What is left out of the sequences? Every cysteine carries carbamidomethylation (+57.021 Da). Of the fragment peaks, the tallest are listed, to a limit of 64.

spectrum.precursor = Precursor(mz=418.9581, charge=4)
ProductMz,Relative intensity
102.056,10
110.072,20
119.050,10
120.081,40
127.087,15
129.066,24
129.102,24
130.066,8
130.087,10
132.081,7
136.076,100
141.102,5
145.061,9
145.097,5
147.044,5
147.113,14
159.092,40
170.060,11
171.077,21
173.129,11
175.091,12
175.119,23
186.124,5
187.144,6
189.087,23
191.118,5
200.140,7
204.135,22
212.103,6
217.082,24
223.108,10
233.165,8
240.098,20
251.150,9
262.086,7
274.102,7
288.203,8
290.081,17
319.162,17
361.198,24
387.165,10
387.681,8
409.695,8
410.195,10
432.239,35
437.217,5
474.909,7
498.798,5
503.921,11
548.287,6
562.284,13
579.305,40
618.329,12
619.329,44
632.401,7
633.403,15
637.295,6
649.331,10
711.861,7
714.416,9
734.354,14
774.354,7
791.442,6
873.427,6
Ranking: {"YSGELHLVHW(diox)NSAK": "70%"}
Matched peaks: imm E (102.06) | imm H (110.07) | y(1)-H2O (129.10) | y(1)-NH3 (130.09) | imm Y (136.08) | y(1) (147.11) | imm W (159.09) | y(2)-H2O (200.14) | a(2) (223.11) | internal SGE (274.10) | y(6)^2 (387.68) | y(7)^2 (437.22) | y(12)^3 (474.91) | y(13)^3 (503.92) | y(9)^2 (562.28) | y(5) (637.30) | y(12)^2 (711.86) | y(6) (774.35) | y(7) (873.43)

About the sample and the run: This one is from Mus musculus. Experimental condition: genotype: wild type; health: healthy. Peptides were produced with trypsin as the protease. Spectra from Q Exactive HF-X, fragmentation method HCD.